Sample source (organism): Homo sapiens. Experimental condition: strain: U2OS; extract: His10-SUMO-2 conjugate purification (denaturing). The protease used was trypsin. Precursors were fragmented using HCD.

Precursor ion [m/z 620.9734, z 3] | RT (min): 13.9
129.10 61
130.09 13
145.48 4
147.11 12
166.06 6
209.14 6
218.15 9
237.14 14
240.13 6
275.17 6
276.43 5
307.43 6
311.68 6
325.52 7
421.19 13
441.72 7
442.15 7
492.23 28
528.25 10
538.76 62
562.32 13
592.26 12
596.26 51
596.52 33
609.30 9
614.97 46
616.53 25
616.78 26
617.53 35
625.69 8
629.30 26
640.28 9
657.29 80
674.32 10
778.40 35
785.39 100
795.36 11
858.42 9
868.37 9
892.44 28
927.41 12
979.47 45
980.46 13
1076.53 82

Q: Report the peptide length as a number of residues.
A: The peptide is 17 residues long.

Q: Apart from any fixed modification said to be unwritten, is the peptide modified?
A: No.

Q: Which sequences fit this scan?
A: ERNQEKPSNSESSLGAK
How sure: 99%

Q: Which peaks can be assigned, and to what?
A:
m/z 147.11: y1
m/z 218.15: y2
m/z 275.17: y3
m/z 562.32: y6
m/z 778.40: y8
m/z 892.44: y9
m/z 979.47: y10
m/z 1076.53: y11
m/z 538.76: y11²⁺
m/z 528.25: b4
m/z 657.29: b5
m/z 785.39: b6
m/z 441.72: b7²⁺
m/z 129.10: y1-H2O
m/z 130.09: y1-NH3
m/z 629.30: a5
m/z 614.97: precursor-H2O³⁺

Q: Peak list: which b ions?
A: b4, b5, b6 and b7.

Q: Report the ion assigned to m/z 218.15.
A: At m/z 218.15: y2, corresponding to the last 2 residues (AK), charge 1+.